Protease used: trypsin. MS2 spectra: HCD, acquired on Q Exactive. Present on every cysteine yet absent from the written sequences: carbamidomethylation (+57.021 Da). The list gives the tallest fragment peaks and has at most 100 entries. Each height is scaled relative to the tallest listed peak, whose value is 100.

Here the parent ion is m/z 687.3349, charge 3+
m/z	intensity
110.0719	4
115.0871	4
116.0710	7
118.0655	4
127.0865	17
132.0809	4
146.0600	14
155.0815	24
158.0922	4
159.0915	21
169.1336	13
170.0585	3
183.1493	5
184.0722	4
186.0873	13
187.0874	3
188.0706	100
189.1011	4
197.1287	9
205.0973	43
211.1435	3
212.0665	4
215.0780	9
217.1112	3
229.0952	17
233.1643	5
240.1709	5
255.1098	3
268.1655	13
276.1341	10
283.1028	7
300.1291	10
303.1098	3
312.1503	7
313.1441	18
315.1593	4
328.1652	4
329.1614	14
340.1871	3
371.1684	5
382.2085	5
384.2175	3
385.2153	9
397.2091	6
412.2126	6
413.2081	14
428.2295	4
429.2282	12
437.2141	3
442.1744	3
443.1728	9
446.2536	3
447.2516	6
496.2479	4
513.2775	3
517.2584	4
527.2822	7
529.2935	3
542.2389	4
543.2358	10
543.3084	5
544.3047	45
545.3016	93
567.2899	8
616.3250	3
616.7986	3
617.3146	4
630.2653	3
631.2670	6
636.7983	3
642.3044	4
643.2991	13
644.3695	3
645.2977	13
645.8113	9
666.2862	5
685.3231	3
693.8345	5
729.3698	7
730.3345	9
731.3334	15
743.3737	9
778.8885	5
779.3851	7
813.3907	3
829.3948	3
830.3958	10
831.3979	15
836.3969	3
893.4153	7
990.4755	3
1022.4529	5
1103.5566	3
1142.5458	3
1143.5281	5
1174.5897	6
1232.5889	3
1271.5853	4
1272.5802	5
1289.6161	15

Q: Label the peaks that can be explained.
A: 205.0973: y1 | 276.1341: y2 | 155.0815: b2 | 268.1655: b3 | 397.2091: b4 | 990.4755: b9 | 1103.5566: b10 | 1174.5897: b11 | 1289.6161: b12 | 693.8345: b13++ | 743.3737: b14++ | 778.8885: b15++ | 187.0874: y1-H2O | 1271.5853: b12-H2O | 1272.5802: b12-NH3 | 636.7983: b12-NH3++ | 685.3231: b13-NH3++ | 127.0865: a2 | 240.1709: a3 | 300.1291: internal ANN | 340.1871: internal PLE | 371.1684: internal ANNA | 382.2085: internal PVAN | 437.2141: internal DHLA | 496.2479: internal PVANN | 567.2899: internal PVANNA | 110.0719: immonium H | 159.0915: immonium W | 779.3851: b15++ M+1

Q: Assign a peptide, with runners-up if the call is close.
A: GPLENLNDHLADPVANNAW (confident)

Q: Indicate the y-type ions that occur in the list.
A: y1 and y2.

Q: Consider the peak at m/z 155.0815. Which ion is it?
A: mz=155.0815; ion=b2; description=the first 2 residues (GP), charge 1+